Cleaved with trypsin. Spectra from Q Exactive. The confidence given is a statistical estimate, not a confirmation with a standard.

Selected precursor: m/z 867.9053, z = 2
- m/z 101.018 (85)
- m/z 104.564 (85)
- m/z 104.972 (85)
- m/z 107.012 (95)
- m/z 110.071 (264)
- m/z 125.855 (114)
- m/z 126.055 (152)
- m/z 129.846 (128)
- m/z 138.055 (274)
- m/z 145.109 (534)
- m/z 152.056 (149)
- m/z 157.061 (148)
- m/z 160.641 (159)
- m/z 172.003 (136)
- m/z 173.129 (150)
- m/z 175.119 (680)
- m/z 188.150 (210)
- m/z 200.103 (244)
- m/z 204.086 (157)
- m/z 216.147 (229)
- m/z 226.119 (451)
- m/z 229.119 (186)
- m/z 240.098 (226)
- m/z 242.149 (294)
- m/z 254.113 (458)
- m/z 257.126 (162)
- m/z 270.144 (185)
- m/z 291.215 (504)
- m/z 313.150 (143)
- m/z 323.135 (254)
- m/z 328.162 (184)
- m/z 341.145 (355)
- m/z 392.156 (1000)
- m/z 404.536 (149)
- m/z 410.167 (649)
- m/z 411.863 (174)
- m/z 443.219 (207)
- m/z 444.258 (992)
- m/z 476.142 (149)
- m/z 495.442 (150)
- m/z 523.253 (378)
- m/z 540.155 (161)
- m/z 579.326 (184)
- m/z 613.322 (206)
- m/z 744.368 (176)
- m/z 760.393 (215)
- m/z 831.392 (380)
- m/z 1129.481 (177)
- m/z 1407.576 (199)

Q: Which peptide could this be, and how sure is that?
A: [iTRAQ4plex]-ALDYC[Carbamidomethyl]HSMGIMHR
Estimated probability: 0.99
Also possible: none

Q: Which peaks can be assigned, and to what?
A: immonium H (110.071) | intact tag (145.109) | y1+ (175.119) | a1+ (188.150) | b1+ (216.147) | y3+ (443.219) | b3+ (444.258) | y5+ (613.322) | y6+ (744.368) | y7+ (831.392)

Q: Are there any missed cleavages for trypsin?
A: Count: 0.